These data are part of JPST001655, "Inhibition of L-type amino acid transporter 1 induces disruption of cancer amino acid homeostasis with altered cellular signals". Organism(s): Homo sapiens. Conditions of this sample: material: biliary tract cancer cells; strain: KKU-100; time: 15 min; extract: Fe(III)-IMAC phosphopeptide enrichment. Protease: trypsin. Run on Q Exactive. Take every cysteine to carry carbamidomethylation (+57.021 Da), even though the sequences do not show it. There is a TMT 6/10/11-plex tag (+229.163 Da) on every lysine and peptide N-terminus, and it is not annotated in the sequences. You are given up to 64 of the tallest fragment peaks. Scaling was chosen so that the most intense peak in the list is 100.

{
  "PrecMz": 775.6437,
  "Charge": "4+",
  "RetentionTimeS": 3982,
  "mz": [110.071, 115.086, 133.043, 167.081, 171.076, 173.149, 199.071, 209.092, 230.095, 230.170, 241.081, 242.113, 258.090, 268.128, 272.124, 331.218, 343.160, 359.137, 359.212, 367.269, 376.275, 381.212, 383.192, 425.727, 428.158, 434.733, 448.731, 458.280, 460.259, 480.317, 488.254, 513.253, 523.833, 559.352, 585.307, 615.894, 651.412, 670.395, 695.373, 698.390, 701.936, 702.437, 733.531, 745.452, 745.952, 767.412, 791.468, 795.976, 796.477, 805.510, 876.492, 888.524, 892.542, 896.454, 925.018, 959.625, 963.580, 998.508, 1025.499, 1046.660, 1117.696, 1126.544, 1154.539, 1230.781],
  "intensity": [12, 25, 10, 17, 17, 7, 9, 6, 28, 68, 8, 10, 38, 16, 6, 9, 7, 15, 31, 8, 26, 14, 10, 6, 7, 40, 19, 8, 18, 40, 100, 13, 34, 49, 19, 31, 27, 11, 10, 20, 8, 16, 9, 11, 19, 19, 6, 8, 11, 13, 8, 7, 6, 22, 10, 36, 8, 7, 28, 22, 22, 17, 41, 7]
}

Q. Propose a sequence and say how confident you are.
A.
  EEPLS(ph)EEEPCTSTAIASPEKK	0.99

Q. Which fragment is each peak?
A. y1 = 376.275; y2 = 733.531; y2(2+) = 367.269; y4 = 959.625; y4(2+) = 480.317; y5 = 1046.660; y5(2+) = 523.833; y6 = 1117.696; y6(2+) = 559.352; y7 = 1230.781; y7(2+) = 615.894; y8(2+) = 651.412; y9(2+) = 701.936; y10(2+) = 745.452; y11(2+) = 795.976; b1 = 359.212; b2 = 488.254; b3 = 585.307; b4 = 698.390; b5-H3PO4 = 767.412; b6-H3PO4 = 896.454; b7-H3PO4 = 1025.499; b8-H3PO4 = 1154.539; a1 = 331.218; a2 = 460.259; a4 = 670.395; internal PC-CO = 230.095; internal PC = 258.090; internal PCT = 359.137; Imm-C(cam) = 133.043; tag ion = 230.170; y10(2+) isotope = 745.952; y11(2+) isotope = 796.477